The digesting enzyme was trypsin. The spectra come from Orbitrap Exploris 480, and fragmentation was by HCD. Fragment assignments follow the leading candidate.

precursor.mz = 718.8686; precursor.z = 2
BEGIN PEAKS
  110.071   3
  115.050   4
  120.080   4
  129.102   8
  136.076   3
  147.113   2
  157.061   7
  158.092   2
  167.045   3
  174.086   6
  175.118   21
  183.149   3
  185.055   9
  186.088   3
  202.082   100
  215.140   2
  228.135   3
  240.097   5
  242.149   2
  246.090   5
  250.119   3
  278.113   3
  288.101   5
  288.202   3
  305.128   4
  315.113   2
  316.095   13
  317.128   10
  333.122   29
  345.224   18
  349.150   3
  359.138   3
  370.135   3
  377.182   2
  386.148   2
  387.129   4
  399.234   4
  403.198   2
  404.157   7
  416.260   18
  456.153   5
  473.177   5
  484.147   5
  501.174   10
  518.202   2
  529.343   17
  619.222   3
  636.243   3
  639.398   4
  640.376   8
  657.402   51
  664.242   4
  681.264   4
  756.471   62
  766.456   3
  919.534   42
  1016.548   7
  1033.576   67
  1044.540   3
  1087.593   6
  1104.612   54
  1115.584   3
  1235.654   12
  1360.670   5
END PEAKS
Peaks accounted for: Y immonium at 136.08; y1-NH3 at 158.09; a2 at 174.09; y1 at 175.12; b2-NH3 at 185.06; int AN at 186.09; b2 at 202.08; int VQ at 228.14; int QL at 242.15; int NM at 246.09; int NY-CO at 250.12; int NY at 278.11; y2 at 288.20; a3 at 305.13; b3-H2O at 315.11; b3-NH3 at 316.10; int NMA at 317.13; b3 at 333.12; y3 at 345.22; int ANY at 349.15; int NYV at 377.18; b4-H2O at 386.15; b4-NH3 at 387.13; y4-NH3 at 399.23; b4 at 404.16; y4 at 416.26; b5-NH3 at 501.17; b5 at 518.20; y5 at 529.34; y6-NH3 at 640.38; y6 at 657.40; b6-NH3 at 664.24; b6 at 681.26; y7 at 756.47; y8 at 919.53; y9-NH3 at 1016.55; y9 at 1033.58; y10-NH3 at 1087.59; y10 at 1104.61; y11 at 1235.65
Peptide matches:
* SNMANYVQLAGIR - 99%
Mods: none; Elemental formula: C61H101N19O19S; Mass error: -1.1 ppm; Bonds covered: 11 of 12; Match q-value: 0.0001; Neutral mass: 1435.723 Da